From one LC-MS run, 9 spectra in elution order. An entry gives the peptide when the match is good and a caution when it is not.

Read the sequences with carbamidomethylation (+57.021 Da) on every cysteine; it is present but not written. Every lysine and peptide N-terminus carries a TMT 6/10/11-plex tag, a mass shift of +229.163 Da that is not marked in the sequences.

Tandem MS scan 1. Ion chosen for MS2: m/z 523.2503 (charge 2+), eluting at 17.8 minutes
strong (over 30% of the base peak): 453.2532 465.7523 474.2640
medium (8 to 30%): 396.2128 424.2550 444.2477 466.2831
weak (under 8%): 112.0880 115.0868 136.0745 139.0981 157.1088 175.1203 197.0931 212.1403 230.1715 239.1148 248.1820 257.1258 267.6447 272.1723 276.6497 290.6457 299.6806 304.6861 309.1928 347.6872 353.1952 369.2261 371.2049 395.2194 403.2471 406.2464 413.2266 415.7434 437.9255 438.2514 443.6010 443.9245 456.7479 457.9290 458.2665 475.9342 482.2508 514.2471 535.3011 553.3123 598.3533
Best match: no reliable match

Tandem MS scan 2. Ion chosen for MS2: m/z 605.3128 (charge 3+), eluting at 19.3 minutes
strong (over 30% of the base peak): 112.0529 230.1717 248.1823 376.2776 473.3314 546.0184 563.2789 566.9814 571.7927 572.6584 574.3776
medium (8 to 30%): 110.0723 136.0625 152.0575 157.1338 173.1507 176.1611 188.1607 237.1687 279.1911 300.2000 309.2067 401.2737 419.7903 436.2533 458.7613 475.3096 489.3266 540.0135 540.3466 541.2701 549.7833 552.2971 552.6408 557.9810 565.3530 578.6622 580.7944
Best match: GRRTSEEDT[Phospho]PK (prob. 40%); or GRRTS[Phospho]EEDTPK (prob. 20%); or GRRT[Phospho]SEEDTPK (prob. 5%)
Too few site-determining ions to place the modification firmly.
Peaks accounted for for the first candidate: 376.2776 is y1, 473.3314 is y2, 237.1687 is y2++, 300.2000 is b3++, 458.7613 is b6++, 580.7944 is b8++, 571.7927 is b8-H2O++, 572.6584 is parent-H3PO4+++, 230.1717 is cleaved tag

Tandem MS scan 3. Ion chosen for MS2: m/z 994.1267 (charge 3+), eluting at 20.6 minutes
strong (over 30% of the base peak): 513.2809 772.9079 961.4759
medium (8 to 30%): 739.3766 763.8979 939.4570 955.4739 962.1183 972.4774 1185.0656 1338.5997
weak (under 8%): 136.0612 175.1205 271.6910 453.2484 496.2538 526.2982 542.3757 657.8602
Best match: RREEGPPPPSPDGAS[Phospho]SDAEPEPPSGR (prob. 35%); or RREEGPPPPSPDGASS[Phospho]DAEPEPPSGR (prob. 30%); or RREEGPPPPS[Phospho]PDGASSDAEPEPPSGR (prob. 20%)
Too few site-determining ions to place the modification firmly.
Peaks accounted for for the first candidate: 175.1205 is y1, 513.2809 is y5, 739.3766 is y7, 939.4570 is y9, 542.3757 is b2, 271.6910 is b2++, 526.2982 is b7++, 772.9079 is b12++, 496.2538 is y5-NH3, 1338.5997 is y14-H3PO4, 657.8602 is b10-H2O++, 763.8979 is b12-H2O++, 972.4774 is b17-H3PO4++, 961.4759 is parent-H3PO4+++

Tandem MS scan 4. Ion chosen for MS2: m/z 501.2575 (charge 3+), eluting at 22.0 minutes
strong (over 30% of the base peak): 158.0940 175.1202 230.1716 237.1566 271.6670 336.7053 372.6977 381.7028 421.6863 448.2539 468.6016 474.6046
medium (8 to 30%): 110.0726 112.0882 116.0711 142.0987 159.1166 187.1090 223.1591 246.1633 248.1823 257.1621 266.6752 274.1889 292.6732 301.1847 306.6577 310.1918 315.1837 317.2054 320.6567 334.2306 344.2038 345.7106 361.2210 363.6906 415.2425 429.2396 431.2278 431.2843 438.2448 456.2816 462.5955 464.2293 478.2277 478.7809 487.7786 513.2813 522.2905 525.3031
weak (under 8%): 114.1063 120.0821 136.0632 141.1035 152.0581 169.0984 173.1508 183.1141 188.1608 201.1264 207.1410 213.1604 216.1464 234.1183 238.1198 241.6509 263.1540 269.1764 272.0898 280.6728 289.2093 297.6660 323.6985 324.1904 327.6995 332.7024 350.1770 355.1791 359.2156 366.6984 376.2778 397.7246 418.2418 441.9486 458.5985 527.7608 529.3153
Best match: SRS[Phospho]SDIVSSVR (prob. 60%); or SRSS[Phospho]DIVSSVR (prob. 35%)
Too few site-determining ions to place the modification firmly.
Peaks accounted for for the first candidate: 175.1202 is y1, 274.1889 is y2, 361.2210 is y3, 448.2539 is y4, 317.2054 is b1, 237.1566 is b2++, 320.6567 is b3++, 421.6863 is b5++, 478.2277 is b6++, 527.7608 is b7++, 158.0940 is y1-NH3, 257.1621 is y2-NH3, 431.2278 is y4-NH3, 529.3153 is y5-H2O, 456.2816 is b2-NH3, 271.6670 is b3-H3PO4++, 315.1837 is b4-H3PO4++, 372.6977 is b5-H3PO4++, 429.2396 is b6-H3PO4++, 522.2905 is b8-H3PO4++, 289.2093 is a1, 468.6016 is parent-H3PO4+++, 169.0984 is int. VS-H2O, 187.1090 is int. VS, 213.1604 is int. IV, 112.0882 is immonium R-NH3, 230.1716 is cleaved tag

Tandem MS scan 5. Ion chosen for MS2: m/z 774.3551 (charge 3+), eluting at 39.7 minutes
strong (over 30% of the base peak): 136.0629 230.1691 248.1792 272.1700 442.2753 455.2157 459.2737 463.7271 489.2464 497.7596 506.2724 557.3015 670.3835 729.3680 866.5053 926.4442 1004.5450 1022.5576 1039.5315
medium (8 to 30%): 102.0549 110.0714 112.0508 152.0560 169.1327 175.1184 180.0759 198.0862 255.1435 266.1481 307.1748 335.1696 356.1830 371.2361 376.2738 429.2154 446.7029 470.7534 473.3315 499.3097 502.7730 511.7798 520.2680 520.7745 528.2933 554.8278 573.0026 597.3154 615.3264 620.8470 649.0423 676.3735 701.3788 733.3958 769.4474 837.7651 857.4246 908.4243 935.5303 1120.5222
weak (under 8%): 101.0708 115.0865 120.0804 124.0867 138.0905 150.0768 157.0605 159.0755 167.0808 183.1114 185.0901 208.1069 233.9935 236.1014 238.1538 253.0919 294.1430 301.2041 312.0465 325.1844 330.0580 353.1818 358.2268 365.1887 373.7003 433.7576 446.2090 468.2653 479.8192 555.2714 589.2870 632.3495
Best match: AGM[Oxidation]SS[Phospho]NQSISS[Phospho]PVLDAVPR (prob. 45%); or AGM[Oxidation]S[Phospho]SNQSISS[Phospho]PVLDAVPR (prob. 45%); or AGM[Oxidation]SSNQS[Phospho]ISS[Phospho]PVLDAVPR (prob. 10%)
Too few site-determining ions to place the modification firmly.
Peaks accounted for for the first candidate: 175.1184 is y1, 272.1700 is y2, 371.2361 is y3, 442.2753 is y4, 557.3015 is y5, 670.3835 is y6, 769.4474 is y7, 866.5053 is y8, 433.7576 is y8++, 1120.5222 is y10, 301.2041 is b1, 358.2268 is b2, 255.1435 is y2-NH3, 935.5303 is y9-H3PO4, 468.2653 is y9-H3PO4++, 1022.5576 is y10-H3PO4, 511.7798 is y10-H3PO4++, 528.2933 is b4-CH4SO, 101.0708 is immonium Q, 230.1691 is cleaved tag

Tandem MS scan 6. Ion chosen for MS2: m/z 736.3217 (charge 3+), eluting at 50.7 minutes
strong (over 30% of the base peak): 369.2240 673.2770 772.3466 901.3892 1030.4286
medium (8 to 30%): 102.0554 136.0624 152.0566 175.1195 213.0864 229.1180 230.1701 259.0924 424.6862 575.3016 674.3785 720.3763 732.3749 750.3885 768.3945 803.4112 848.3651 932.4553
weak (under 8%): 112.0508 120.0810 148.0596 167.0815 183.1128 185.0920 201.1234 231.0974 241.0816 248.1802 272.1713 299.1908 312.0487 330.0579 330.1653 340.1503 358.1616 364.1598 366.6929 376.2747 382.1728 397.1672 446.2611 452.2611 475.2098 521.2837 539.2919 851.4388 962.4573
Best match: S[Phospho]FEVEEVETPNST[Phospho]PPR (prob. 95%)
Peaks accounted for: 175.1195 is y1, 272.1713 is y2, 369.2240 is y3, 848.3651 is y7, 424.6862 is y7++, 475.2098 is y8++, 397.1672 is b1, 673.2770 is b3, 772.3466 is b4, 901.3892 is b5, 1030.4286 is b6, 452.2611 is y4-H3PO4, 539.2919 is y5-H3PO4, 750.3885 is y7-H3PO4, 851.4388 is y8-H3PO4, 446.2611 is b2-H3PO4, 575.3016 is b3-H3PO4, 803.4112 is b5-H3PO4, 932.4553 is b6-H3PO4, 201.1234 is int. EV-CO, 213.0864 is int. ET-H2O, 229.1180 is int. EV, 231.0974 is int. ET, 241.0816 is int. EE-H2O, 259.0924 is int. EE, 330.1653 is int. VET, 340.1503 is int. EVE-H2O, 358.1616 is int. EVE, 102.0554 is immonium E, 120.0810 is immonium F, 230.1701 is cleaved tag

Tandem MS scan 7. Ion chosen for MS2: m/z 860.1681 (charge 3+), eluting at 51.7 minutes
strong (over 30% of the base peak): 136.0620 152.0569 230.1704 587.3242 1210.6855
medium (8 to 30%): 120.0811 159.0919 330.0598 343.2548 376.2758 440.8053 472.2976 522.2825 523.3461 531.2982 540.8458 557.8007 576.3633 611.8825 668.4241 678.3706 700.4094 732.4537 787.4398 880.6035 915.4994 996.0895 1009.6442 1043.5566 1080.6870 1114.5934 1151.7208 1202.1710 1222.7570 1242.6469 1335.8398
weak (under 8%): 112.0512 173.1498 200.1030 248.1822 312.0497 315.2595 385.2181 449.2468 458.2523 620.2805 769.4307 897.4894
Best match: IEDLSQQAQLAAAEKFK via the M+1 peak (prob. 90%)
Peaks accounted for: 376.2758 is y1, 523.3461 is y2, 880.6035 is y3, 440.8053 is y3++, 1009.6442 is y4, 1080.6870 is y5, 540.8458 is y5++, 1151.7208 is y6, 576.3633 is y6++, 1222.7570 is y7, 611.8825 is y7++, 1335.8398 is y8, 668.4241 is y8++, 732.4537 is y9++, 996.0895 is y14++, 343.2548 is b1, 472.2976 is b2, 587.3242 is b3, 700.4094 is b4, 787.4398 is b5, 915.4994 is b6, 1043.5566 is b7, 1114.5934 is b8, 1242.6469 is b9, 769.4307 is b5-H2O, 897.4894 is b6-H2O, 315.2595 is a1, 200.1030 is int. QA, 120.0811 is immonium F, 230.1704 is cleaved tag

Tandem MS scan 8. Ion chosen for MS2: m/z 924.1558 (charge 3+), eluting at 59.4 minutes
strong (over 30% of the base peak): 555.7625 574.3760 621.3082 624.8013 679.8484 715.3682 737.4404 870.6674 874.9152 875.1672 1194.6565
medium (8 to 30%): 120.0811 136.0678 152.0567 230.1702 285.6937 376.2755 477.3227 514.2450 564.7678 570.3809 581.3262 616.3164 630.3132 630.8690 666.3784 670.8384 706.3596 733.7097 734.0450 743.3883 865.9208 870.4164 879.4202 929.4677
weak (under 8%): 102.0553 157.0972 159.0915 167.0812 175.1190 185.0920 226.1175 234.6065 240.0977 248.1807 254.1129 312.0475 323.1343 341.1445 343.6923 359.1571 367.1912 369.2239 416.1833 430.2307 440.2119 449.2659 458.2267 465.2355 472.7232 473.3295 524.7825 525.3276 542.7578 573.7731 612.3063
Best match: RYS[Phospho]DLTTLVAFPSSSVYPTK (prob. 95%)
Peaks accounted for: 376.2755 is y1, 477.3227 is y2, 574.3760 is y3, 737.4404 is y4, 369.2239 is y4++, 1194.6565 is y9, 416.1833 is b4++, 472.7232 is b5++, 573.7731 is b7++, 630.3132 is b8++, 679.8484 is b9++, 715.3682 is b10++, 367.1912 is b4-H3PO4++, 514.2450 is b6-H2O++, 524.7825 is b7-H3PO4++, 564.7678 is b7-H2O++, 581.3262 is b8-H3PO4++, 621.3082 is b8-H2O++, 670.8384 is b9-H2O++, 666.3784 is b10-H3PO4++, 706.3596 is b10-H2O++, 157.0972 is int. PS-CO, 167.0812 is int. PS-H2O, 185.0920 is int. PS, 359.1571 is int. PSSS, 458.2267 is int. PSSSV, 120.0811 is immonium F, 230.1702 is cleaved tag

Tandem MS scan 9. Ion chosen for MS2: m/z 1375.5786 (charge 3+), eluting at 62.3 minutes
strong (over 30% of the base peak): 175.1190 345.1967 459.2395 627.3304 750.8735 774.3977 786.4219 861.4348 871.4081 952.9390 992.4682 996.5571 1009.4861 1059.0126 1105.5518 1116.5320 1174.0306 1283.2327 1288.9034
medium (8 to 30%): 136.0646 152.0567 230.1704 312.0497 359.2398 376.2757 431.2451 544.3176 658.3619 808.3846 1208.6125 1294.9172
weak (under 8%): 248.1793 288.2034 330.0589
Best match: DNPAFSMLNDS[Phospho]DDDVIYGS[Phospho]DYEEM[Oxidation]PLQNGQAIR (prob. 55%); or DNPAFSMLNDS[Phospho]DDDVIYGSDY[Phospho]EEM[Oxidation]PLQNGQAIR (prob. 15%); or DNPAFSMLNDS[Phospho]DDDVIY[Phospho]GSDYEEM[Oxidation]PLQNGQAIR (prob. 10%); or DNPAFSMLNDSDDDVIYGS[Phospho]DY[Phospho]EEM[Oxidation]PLQNGQAIR (prob. 5%)
Too few site-determining ions to place the modification firmly.
Peaks accounted for for the first candidate: 175.1190 is y1, 288.2034 is y2, 359.2398 is y3, 544.3176 is y5, 658.3619 is y6, 786.4219 is y7, 996.5571 is y9, 345.1967 is b1, 459.2395 is b2, 627.3304 is b4, 774.3977 is b5, 861.4348 is b6, 992.4682 is b7, 1105.5518 is b8, 431.2451 is a2, 230.1704 is cleaved tag

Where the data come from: This one is from Homo sapiens. The study compares two structurally related multi-kinase inhibitors, foretinib and cabozantinib, in lung cancer cells to explain their different anticancer activity. This dataset holds IMAC phosphoproteomics of H1155 cells treated with either drug or DMSO in duplicate, with all six samples combined in one TMT 6-plex pool and split into fractions. The sample: strain: NCI-H1155; material: cells; health: lung cancer cell line; dose: 1 µM; time: 3 h; extract: IMAC phosphopeptide enrichment; tmt channels: DMSO vehicle, foretinib, cabozantinib (duplicates each). Digestion protease: trypsin. MS used: Q Exactive.